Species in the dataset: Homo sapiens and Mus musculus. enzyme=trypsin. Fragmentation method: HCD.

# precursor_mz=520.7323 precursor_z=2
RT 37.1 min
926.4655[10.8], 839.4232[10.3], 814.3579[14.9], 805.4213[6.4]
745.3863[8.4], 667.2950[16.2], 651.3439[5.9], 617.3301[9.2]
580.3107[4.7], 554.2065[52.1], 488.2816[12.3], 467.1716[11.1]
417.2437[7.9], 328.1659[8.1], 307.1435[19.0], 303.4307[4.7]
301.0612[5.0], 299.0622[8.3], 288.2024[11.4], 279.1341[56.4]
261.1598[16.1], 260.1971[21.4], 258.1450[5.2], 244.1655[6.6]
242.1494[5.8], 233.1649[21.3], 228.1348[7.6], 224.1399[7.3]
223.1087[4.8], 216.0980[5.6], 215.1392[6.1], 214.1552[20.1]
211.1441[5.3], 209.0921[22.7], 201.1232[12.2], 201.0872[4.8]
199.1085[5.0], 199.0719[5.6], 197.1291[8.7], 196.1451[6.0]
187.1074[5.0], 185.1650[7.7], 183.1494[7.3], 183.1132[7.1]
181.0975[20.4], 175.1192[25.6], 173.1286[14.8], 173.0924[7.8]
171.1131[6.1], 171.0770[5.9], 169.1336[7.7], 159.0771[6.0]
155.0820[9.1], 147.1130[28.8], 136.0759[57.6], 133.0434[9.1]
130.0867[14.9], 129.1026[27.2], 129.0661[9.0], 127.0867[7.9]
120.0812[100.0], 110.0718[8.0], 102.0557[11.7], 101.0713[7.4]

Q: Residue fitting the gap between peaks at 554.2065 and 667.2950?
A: The observed gap, 113.0885, agrees with the residue mass of leucine or isoleucine (L/I), 113.0841.

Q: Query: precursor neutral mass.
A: A neutral mass of 1039.450 Da follows from (m/z − 1.00728) × 2.

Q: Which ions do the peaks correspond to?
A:
m/z 102.0557: a1
m/z 120.0812: Imm-F
m/z 129.1026: y1-18
m/z 130.0867: y1-17
m/z 133.0434: Imm-C(cam)
m/z 147.1130: y1
m/z 199.1085: a2
m/z 209.0921: b2-18
m/z 307.1435: y2
m/z 467.1716: y3
m/z 554.2065: y4
m/z 667.2950: y5
m/z 814.3579: y6

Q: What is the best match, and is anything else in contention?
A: EPFLSC[Carbamidomethyl]C[Carbamidomethyl]K
Probability correct: 99%
Other possibilities: none

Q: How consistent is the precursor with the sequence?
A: The theoretical m/z is 520.7306, which gives an error of +3.2 ppm.